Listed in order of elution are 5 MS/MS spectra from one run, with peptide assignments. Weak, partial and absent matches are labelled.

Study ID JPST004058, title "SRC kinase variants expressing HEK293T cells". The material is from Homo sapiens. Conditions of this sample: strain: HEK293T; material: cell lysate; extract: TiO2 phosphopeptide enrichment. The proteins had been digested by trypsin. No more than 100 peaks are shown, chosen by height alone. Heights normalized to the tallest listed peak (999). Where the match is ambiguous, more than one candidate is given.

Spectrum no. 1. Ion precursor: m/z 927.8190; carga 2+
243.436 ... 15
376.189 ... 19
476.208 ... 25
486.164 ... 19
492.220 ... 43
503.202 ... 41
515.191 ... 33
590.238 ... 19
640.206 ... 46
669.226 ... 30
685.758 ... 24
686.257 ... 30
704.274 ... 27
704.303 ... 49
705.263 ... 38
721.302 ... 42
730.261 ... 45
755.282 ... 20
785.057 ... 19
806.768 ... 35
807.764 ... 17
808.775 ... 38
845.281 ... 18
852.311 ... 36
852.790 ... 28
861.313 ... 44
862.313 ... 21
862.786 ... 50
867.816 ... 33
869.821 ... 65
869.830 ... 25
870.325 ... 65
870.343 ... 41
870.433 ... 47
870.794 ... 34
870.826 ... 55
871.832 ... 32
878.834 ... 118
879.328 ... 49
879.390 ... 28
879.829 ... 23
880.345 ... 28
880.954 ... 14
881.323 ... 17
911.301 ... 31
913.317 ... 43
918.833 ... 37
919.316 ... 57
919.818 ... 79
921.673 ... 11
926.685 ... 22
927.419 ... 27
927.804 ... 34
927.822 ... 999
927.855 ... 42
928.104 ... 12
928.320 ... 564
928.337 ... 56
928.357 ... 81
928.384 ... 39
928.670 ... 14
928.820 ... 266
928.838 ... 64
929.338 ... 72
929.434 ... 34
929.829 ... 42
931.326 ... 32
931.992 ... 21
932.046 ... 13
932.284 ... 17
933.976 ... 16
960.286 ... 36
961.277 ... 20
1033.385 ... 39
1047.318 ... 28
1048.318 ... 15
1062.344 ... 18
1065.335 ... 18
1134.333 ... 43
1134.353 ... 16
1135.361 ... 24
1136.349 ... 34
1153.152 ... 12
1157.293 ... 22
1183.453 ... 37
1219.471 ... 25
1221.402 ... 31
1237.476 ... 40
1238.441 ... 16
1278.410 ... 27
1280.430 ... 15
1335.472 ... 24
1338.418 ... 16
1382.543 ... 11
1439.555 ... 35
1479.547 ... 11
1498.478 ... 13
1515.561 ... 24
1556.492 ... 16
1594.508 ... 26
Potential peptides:
#1 NQGGYGGSSSSSS(+79.97)Y(+79.97)GSGR: 30%
#2 NQGGYGGSSSSS(+79.97)S(+79.97)YGSGR: 10%
#3 NQGGYGGSSSSS(+79.97)SY(+79.97)GSGR: 10%
#4 NQGGYGGSSSS(+79.97)SS(+79.97)YGSGR: 10%
The fragments leave the site open.
Measured neutral mass: 1853.623 Da
Fragment ions (first sequence): 927.822 p++, 928.320 p++ M+1, 878.834 p-H3PO4++, 919.818 p-NH3++ M+1, 919.316 p-NH3++, 879.328 p-H3PO4++ M+1, 721.302 b8, 960.286 y8, 806.768 y16++, 870.794 y17++, 1221.402 y11, 1047.318 y9, 704.274 b8-NH3, 1278.410 y12, 1594.508 y16-H2O, 879.829 p-H3PO4++ M+2, 376.189 y4, 1134.353 y10, 1048.318 y9 M+1, 1498.478 y14

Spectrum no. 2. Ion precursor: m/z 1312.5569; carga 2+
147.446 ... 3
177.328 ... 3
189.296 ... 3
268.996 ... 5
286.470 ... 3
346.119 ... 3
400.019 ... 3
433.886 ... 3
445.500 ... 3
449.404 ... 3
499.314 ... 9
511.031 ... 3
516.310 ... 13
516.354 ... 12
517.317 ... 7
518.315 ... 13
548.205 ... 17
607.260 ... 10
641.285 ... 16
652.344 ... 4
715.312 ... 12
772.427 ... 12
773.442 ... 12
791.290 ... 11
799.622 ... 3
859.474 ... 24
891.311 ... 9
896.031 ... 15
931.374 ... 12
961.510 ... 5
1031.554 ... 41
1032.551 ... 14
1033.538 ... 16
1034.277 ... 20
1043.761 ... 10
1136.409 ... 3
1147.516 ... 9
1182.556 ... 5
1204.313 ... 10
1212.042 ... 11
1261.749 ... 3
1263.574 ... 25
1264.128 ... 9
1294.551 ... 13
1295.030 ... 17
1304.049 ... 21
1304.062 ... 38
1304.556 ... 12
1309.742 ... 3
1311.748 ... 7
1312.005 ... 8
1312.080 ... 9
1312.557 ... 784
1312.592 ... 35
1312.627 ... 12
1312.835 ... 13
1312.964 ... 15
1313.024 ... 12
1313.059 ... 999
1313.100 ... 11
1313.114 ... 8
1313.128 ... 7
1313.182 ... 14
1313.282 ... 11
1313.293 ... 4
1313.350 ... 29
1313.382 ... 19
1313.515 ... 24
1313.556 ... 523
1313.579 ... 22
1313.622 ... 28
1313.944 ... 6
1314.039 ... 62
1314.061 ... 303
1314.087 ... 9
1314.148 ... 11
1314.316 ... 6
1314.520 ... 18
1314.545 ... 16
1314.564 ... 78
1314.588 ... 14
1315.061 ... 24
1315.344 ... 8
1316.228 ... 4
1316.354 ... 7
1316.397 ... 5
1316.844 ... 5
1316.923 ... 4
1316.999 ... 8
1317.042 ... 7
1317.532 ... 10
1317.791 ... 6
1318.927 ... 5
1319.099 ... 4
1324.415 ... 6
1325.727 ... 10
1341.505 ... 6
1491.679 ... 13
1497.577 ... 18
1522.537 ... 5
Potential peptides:
#1 MAEESSSSSSSSS(+79.97)PTAATSQQQQLK: 40%
#2 MAEESSSSSSSS(+79.97)SPTAATSQQQQLK: 15%
#3 MAEESSSSSSS(+79.97)SSPTAATSQQQQLK: 5%
#4 MAEESSSSSS(+79.97)SSSPTAATSQQQQLK: 5%
The fragments leave the site open.
Measured neutral mass: 2623.099 Da
Fragment ions (first sequence): 1312.557 p++, 1031.554 y9, 1263.574 p-H3PO4++, 859.474 y7, 1304.049 p-NH3++, 548.205 b5, 1032.551 y9 M+1, 516.310 y4, 772.427 y6, 1304.556 p-NH3++ M+1, 791.290 b8-H2O, 517.317 y4 M+1, 1324.415 b13, 1522.537 b15

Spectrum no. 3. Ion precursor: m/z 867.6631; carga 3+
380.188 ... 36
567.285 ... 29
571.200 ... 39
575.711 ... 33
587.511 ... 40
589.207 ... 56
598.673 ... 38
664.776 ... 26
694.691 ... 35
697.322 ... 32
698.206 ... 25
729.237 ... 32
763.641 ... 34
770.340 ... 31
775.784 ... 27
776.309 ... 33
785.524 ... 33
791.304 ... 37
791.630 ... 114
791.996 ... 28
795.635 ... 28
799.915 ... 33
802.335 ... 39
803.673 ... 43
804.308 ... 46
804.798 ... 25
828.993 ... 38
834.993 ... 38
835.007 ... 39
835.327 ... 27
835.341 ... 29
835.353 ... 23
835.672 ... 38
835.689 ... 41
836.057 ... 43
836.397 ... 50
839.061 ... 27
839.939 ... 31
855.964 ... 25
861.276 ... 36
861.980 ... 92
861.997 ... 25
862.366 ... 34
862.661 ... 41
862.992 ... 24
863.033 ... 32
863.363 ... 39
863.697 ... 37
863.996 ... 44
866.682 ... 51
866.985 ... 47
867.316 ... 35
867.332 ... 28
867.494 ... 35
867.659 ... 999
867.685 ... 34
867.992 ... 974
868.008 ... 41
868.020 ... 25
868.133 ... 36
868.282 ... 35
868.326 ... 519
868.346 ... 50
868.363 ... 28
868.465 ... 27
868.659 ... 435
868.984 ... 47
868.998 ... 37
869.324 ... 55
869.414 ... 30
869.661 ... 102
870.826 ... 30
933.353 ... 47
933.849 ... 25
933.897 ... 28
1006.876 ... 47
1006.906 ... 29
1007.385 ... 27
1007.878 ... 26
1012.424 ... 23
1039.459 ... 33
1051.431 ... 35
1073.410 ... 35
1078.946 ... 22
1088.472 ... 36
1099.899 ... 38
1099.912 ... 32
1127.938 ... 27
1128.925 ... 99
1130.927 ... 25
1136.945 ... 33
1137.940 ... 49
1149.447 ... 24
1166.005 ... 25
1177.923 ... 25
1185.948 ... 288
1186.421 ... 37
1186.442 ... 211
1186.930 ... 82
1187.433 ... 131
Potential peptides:
#1 TEDGGEFEEGASENNAKES(+79.97)S(+79.97)PEK: 85%
Calculated monoisotopic mass: 2599.9477 Da
Intensity explained: 43%
Measured neutral mass: 2599.967 Da
Fragment ions: 867.659 p+++, 867.992 p+++ M+1, 1185.948 y21++, 1186.442 y21++ M+1, 861.980 p-NH3+++, 589.207 b6, 1006.876 y17++, 933.353 y16++, 804.308 y14++, 571.200 b6-H2O, 834.993 p-H3PO4+++, 1051.431 y9-H3PO4, 1136.945 y21-H3PO4++, 1099.912 y19++, 1007.385 y17++ M+1, 835.327 p-H3PO4+++ M+1, 775.784 y13++, 933.849 y16++ M+1

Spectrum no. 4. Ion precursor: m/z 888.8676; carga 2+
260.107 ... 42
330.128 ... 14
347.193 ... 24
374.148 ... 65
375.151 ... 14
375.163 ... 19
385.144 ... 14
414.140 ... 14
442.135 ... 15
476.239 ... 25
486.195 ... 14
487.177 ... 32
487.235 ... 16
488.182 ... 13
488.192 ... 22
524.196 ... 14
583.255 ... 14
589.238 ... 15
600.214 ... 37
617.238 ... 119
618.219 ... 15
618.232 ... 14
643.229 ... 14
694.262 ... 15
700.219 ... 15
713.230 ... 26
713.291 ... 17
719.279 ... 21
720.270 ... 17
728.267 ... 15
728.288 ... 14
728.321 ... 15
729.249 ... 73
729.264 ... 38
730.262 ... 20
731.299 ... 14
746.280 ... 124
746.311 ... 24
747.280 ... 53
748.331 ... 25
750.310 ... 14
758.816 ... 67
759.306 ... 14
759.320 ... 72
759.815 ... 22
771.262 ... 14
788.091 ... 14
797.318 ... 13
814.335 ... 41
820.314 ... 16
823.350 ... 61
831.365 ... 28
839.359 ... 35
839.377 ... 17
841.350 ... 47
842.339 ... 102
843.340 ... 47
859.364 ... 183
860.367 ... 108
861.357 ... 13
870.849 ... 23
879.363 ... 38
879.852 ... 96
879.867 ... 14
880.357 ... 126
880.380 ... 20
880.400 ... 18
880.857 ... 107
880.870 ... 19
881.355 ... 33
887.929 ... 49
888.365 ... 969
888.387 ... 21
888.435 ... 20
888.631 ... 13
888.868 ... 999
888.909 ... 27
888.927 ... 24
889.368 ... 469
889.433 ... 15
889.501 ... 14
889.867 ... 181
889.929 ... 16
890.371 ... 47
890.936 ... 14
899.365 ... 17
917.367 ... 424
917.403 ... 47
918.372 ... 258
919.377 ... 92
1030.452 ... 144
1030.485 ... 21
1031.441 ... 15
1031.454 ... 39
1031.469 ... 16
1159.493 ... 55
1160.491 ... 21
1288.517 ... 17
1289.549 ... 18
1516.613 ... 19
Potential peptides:
#1 (+42.01)-M(+15.99)WIC(+57.02)PGGGGGGGGGGGGGDR: 60%
Measured neutral mass: 1775.721 Da
Fragment ions: 880.357 p-NH3++, 880.857 p-NH3++ M+1, 842.339 b7-H2O, 917.403 y13, 843.340 b7-H2O M+1, 881.355 p-NH3++ M+2, 746.311 b5, 899.365 b8-H2O, 1288.517 y17, 1031.441 y15, 728.321 y10-H2O

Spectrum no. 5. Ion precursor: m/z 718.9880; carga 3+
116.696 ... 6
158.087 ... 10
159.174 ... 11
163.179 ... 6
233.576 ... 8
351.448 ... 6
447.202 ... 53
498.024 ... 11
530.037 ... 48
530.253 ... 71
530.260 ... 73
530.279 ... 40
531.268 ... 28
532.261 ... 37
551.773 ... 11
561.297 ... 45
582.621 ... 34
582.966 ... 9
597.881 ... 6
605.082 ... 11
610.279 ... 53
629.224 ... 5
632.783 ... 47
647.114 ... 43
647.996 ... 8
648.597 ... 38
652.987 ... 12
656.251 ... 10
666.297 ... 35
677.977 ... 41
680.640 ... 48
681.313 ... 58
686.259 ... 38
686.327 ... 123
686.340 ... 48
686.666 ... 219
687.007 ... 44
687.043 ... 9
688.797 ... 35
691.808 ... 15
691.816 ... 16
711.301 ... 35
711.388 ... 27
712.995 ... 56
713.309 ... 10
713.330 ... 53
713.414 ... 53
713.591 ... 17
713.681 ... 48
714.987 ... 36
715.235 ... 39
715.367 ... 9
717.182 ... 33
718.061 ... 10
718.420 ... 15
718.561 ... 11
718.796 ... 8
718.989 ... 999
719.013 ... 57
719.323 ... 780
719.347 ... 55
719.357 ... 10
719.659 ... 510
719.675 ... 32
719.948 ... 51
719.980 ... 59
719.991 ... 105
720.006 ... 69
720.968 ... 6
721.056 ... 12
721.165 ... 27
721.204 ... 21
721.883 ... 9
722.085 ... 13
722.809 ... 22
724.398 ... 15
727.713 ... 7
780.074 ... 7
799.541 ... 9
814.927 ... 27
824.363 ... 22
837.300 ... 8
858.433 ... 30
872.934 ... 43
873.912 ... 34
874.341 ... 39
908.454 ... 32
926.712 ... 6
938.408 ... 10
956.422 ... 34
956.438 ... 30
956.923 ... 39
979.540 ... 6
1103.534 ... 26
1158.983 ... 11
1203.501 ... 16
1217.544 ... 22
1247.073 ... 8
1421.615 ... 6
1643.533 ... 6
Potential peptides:
#1 DKS(+79.97)PVREPIDNLT(+79.97)PEER: 90%
Calculated monoisotopic mass: 2153.9395 Da
Intensity explained: 57%
Measured neutral mass: 2153.942 Da
Fragment ions: 718.989 p+++, 719.323 p+++ M+1, 719.659 p+++ M+2, 686.666 p-H3PO4+++ M+1, 686.327 p-H3PO4+++, 530.260 y4, 712.995 p-H2O+++, 713.330 p-H2O+++ M+1, 872.934 y14++, 956.923 y15++ M+1, 956.422 y15++, 531.268 y4 M+1, 824.363 y6, 551.773 b9++, 713.309 p-NH3+++, 938.408 y7